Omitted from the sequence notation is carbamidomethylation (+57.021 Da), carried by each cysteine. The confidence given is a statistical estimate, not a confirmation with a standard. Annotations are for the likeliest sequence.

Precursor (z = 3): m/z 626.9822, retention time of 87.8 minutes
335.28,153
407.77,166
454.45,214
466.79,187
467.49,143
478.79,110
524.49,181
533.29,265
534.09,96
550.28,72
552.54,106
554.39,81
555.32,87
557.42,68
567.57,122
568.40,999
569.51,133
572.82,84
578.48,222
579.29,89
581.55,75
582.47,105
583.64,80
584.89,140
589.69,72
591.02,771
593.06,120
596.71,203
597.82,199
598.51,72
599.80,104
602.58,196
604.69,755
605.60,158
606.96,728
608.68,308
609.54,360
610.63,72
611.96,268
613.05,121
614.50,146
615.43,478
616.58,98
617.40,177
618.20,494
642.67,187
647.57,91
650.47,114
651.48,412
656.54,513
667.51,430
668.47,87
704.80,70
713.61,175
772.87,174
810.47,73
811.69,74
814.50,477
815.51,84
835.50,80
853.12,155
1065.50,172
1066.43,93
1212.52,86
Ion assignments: 454.45 (y3); 524.49 (b9-H2O 2+); 533.29 (b9 2+); 568.40 (y4); 569.51 (y4 iso1); 578.48 (b5); 579.29 (b5 iso1); 606.96 (b10 2+); 647.57 (b11-H2O 2+ or a6); 650.47 (y5-NH3); 651.48 (y10 2+); 656.54 (b11 2+); 667.51 (y5); 668.47 (y5 iso1); 713.61 (b12 2+); 814.50 (y6); 815.51 (y6 iso1); 835.50 (b7); 1065.50 (b9); 1066.43 (b9 iso1)
Hits:
#1 VDIHIPCTEFVNLCR[Label:13C(6)]: confident
Modifications: a heavy SILAC label on R15
Molecular formula: C75[13C]6H129N23O24S2
Error: +1.3 ppm
Matched intensity: 41%
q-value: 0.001
Protein: Poly(A) polymerase (PAP1, P29468)
Order not shown by the fragments: V1-I5, P6-C7, T8-E9, L13-R15

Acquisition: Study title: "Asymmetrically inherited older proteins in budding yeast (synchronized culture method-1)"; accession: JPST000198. The sample was prepared from Saccharomyces cerevisiae. Experimental condition: material: daughter cells; treatment: alpha-factor synchronization; time: one cell cycle after G1 release; fraction: fraction 9. Digestion protease: trypsin. These spectra were measured on LTQ Orbitrap. Fragment masses are of low resolution, good to about 0.5 m/z.